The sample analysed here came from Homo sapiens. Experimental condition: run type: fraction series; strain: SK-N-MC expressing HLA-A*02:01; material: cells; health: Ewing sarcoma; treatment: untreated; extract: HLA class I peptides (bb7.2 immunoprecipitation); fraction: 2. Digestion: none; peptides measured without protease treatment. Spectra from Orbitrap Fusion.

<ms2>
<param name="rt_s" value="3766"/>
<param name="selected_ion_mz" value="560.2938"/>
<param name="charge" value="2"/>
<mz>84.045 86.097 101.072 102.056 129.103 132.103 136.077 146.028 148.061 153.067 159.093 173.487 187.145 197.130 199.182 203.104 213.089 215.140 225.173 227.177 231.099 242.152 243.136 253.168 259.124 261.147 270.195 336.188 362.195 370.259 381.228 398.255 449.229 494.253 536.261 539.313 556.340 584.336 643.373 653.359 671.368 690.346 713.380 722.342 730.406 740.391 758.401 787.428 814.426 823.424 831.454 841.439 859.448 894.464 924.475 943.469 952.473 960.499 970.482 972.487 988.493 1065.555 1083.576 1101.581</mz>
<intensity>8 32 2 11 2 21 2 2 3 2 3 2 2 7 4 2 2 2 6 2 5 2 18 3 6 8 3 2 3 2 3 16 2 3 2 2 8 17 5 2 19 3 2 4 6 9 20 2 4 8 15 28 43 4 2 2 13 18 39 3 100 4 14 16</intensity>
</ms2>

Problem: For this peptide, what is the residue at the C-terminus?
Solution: Leucine or isoleucine (L/I)

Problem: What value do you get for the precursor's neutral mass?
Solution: 1118.573 Da [(m/z − 1.00728) × 2].

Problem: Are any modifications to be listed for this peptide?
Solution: No.

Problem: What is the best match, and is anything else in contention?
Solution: RLQWSSTEL
Assignment confidence: 0.99
Runners-up: none close

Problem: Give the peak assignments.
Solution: {"immonium E-H2O": 84.045, "immonium L/I": 86.097, "immonium Q": 101.072, "immonium E": 102.056, "y1": 132.103, "immonium W": 159.093, "internal TE-CO": 203.104, "internal TE-H2O": 213.089, "internal TE": 231.099, "internal LQ": 242.152, "y2-H2O": 243.136, "b2-NH3": 253.168, "y2": 261.147, "b2": 270.195, "b5(2+)": 336.188, "y3": 362.195, "a3": 370.259, "b3-NH3": 381.228, "b3": 398.255, "y4": 449.229, "y5": 536.261, "a4": 556.340, "b4": 584.336, "a5": 643.373, "b5-H2O": 653.359, "b5": 671.368, "y6": 722.342, "a6": 730.406, "b6-H2O": 740.391, "b6": 758.401, "a7": 831.454, "b7-H2O": 841.439, "b7": 859.448, "a8": 960.499, "b8-H2O": 970.482, "b8": 988.493}

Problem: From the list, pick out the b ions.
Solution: b2, b3, b4, b5, b6, b7 and b8.

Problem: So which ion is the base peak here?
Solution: At m/z 988.493 the ion is b8, which denotes the first 8 residues (RLQWSSTE), charge 1+.

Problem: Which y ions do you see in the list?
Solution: y1, y2, y3, y4, y5 and y6.

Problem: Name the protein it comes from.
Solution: Leucine-rich repeat and WD repeat-containing protein 1 (LRWD1, Q9UFC0), residues 546 to 554.